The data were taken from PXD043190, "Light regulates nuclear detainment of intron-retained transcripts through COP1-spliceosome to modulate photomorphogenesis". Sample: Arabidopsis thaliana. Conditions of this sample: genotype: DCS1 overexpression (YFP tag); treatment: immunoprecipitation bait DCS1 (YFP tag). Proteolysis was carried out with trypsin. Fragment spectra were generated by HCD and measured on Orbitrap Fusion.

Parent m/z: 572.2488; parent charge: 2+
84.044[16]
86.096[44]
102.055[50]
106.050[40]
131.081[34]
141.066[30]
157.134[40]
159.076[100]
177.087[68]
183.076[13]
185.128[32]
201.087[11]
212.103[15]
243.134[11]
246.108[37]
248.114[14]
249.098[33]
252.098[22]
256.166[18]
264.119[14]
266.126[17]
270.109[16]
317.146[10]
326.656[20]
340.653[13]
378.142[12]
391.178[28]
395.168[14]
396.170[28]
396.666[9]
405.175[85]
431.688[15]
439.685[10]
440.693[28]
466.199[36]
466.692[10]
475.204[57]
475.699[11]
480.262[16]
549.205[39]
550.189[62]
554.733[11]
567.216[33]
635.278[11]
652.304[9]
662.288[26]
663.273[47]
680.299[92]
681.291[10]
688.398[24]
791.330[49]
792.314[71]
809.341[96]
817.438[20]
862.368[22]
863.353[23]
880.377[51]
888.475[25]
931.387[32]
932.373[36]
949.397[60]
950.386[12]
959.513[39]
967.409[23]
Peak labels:
y1 +S: 106.050
y2 +A: 177.087
y3 +S: 264.119
b2 +QH: 266.126
b3 +E: 395.168
b5 +GD: 567.216
b6 +L: 680.299
b6(2+): 340.653
b7 +E: 809.341
b7(2+): 405.175
b8 +A: 880.377
b8(2+): 440.693
b9 +S: 967.409
y2-H2O: 159.076
y3-H2O: 246.108
y4-H2O: 317.146
b2-H2O: 248.114
b2-NH3: 249.098
b3-NH3: 378.142
b5-H2O: 549.205
b5-NH3: 550.189
b6-H2O: 662.288
b6-NH3: 663.273
b7-H2O: 791.330
b7-NH3: 792.314
b7-H2O(2+): 396.170
b8-H2O: 862.368
b8-NH3: 863.353
b8-H2O(2+): 431.688
b9-H2O: 949.397
b9-NH3: 950.386
b9-H2O(2+): 475.204
b9-NH3(2+): 475.699
a6: 652.304
internal-EA-H2O: 183.076
internal-EA: 201.087
internal-LE: 243.134
Imm-E-H2O: 84.044
Imm-L/I: 86.096
Imm-E: 102.055
Top hit: QHEGDLEASAS
Chance of being right: 99%
Alternatives: nothing close
Precursor error: -0.8 ppm; Intensity explained: 73%; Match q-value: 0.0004; Peptide ends: one end was not made by the enzyme; Order not shown by the fragments: Q1-H2, G4-D5